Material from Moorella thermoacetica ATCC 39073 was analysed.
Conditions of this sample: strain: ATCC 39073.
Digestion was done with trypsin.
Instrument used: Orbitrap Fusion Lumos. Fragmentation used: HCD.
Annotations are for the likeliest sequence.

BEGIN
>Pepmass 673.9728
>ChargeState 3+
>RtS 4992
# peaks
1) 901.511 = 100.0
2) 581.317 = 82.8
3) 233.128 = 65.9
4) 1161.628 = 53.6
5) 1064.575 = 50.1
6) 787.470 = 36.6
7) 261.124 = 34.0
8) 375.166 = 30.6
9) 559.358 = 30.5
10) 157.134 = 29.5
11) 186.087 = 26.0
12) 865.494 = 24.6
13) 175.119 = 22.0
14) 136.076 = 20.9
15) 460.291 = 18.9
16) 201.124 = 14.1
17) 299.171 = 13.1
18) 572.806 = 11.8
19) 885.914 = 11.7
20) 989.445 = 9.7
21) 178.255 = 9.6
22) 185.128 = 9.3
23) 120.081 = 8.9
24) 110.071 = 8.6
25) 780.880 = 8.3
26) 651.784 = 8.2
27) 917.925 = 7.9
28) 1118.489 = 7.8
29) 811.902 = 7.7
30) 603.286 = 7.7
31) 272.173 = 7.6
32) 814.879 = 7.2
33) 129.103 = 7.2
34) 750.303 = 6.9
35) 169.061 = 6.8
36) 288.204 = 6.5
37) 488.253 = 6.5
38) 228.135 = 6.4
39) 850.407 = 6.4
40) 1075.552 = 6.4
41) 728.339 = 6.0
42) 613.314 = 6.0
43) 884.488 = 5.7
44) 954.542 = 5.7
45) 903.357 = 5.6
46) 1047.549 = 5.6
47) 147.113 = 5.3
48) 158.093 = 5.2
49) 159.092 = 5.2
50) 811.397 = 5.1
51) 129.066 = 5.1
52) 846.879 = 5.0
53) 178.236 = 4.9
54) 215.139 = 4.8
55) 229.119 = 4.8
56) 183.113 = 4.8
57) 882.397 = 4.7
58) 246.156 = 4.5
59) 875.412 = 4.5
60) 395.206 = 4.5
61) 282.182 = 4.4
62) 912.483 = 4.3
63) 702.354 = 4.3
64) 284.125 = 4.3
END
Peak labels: none
Peptide matches: unassigned
Precursor neutral mass: 2018.897 Da